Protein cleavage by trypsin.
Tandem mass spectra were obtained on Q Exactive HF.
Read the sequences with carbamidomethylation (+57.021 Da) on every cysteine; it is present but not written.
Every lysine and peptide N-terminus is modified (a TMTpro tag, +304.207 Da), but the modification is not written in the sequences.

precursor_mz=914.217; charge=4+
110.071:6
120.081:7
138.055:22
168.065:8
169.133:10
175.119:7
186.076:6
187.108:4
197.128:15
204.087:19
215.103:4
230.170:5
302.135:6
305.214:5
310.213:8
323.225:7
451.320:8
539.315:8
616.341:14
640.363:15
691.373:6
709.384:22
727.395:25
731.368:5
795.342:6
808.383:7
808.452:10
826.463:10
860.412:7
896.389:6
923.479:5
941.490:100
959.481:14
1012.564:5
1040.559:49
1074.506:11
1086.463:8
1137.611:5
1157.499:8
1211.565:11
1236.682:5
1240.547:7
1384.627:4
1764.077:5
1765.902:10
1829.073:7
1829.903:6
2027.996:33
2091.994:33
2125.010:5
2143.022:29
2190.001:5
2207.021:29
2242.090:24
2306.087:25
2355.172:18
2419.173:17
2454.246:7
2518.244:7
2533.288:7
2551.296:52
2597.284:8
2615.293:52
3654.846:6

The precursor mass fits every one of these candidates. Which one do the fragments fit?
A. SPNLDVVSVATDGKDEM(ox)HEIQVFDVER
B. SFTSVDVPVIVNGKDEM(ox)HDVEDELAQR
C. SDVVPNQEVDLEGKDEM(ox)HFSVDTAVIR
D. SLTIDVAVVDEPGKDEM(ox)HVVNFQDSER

Option B, SFTSVDVPVIVNGKDEM(ox)HDVEDELAQR.

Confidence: 0.99
Marked peaks: Imm-H 110.071, Imm-F 120.081, VP-28 internal 169.133, y1 175.119, SV internal 187.108, VP internal 197.128, VD internal 215.103, SVD internal 302.135, cleaved tag 305.214, PVI internal 310.213, b2 539.315, y5 616.341, b3 640.363, b4-18 709.384, b4 727.395, y6 731.368, b5-18 808.452, b5 826.463, y7 860.412, b6-18 923.479, b6 941.490, y8 959.481, a7 1012.564, b7 1040.559, y9 1074.506, b8 1137.611, y10 1211.565, b9 1236.682, y15-64 2027.996, y15 2091.994, y20-17 2597.284